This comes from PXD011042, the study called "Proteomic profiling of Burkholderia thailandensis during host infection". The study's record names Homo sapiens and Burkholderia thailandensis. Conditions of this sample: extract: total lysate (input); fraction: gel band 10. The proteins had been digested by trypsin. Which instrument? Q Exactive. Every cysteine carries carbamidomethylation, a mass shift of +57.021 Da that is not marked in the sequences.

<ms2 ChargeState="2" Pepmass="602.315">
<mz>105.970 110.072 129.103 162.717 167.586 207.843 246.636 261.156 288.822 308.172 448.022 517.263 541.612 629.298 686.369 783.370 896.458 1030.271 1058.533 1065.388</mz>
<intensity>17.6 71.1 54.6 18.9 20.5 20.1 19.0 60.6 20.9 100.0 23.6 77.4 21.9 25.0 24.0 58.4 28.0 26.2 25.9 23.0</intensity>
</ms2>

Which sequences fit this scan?
VAHLHQGAENK, probability 99%

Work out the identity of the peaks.
immonium H (110.072), y1-H2O (129.103), y2 (261.156), b3 (308.172), y9++ (517.263), b6 (686.369), y7 (783.370), y8 (896.458)